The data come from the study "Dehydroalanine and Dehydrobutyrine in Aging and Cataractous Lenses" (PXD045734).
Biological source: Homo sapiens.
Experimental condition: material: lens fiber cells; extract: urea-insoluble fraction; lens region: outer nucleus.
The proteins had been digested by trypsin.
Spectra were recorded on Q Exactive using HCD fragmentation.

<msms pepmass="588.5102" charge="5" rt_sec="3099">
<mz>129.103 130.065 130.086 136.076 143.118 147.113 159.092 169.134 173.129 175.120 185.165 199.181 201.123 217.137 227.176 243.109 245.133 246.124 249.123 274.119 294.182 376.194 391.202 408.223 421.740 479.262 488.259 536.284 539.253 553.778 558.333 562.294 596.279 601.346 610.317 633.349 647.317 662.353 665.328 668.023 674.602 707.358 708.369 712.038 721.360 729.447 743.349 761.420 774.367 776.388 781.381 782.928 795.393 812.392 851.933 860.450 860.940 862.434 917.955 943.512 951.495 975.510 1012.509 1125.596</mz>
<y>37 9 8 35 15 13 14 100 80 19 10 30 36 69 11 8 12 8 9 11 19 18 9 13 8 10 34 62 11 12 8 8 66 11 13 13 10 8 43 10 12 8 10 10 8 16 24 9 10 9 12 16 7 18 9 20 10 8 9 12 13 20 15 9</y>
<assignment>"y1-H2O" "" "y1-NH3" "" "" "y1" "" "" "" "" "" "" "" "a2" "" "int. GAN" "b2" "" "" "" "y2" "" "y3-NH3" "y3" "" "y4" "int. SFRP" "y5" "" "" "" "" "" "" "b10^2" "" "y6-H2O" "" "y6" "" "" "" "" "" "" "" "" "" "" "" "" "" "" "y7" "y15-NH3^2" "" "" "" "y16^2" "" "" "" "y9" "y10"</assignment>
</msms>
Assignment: LMSFRPIKMDAQ[Deamidated]EHKISLFEGANFK - favoured, 65%; or LMSFRPIKMDAQEHKISLFEGANFK selected as M+1 - outside chance, 30%
Protein's organism: Homo sapiens